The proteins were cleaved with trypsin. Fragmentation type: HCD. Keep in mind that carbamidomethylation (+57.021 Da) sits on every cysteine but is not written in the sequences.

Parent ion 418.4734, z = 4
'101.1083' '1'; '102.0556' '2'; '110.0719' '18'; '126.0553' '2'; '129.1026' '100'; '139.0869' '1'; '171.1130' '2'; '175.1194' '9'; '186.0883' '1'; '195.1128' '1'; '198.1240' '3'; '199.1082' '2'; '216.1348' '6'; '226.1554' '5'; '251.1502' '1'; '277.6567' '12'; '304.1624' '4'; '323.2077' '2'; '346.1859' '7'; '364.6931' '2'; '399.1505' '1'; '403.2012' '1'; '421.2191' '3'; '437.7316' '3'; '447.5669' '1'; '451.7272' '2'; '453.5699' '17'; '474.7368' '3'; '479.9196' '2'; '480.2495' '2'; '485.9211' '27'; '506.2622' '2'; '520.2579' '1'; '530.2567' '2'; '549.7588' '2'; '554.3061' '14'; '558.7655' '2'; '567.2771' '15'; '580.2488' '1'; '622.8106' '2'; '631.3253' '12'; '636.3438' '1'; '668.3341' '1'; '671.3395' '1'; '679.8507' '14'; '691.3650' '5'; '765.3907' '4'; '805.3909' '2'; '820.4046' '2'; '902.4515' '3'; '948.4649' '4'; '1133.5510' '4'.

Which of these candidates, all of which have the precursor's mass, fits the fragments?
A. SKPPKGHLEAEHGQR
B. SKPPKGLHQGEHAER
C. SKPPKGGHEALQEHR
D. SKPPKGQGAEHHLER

SKPPKGQGAEHHLER (D).

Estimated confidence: firm, 98%
Identified fragments: {"y13^3+": 485.9211, "immonium H": 110.0719, "y12^3+": 453.5699, "y10^2+": 567.2771, "y12^2+": 679.8507, "y4": 554.3061, "y11^2+": 631.3253, "y4^2+": 277.6567, "y1": 175.1194, "y5^2+": 346.1859, "b2": 216.1348, "internal-KP": 226.1554, "y5": 691.3650, "y10": 1133.5510, "y2": 304.1624, "y8": 948.4649, "b2-H2O": 198.1240, "y8^2+": 474.7368, "y11^3+": 421.2191, "internal-KPP": 323.2077, "y9-NH3^2+": 530.2567, "y6": 820.4046, "y11-NH3^2+": 622.8106, "y13^4+": 364.6931, "immonium E": 102.0556, "y10-NH3^2+": 558.7655, "b2-NH3": 199.1082, "y12-NH3^2+": 671.3395, "internal-PP": 195.1128, "internal-HL": 251.1502, "internal-GQ": 186.0883, "immonium K": 101.1083}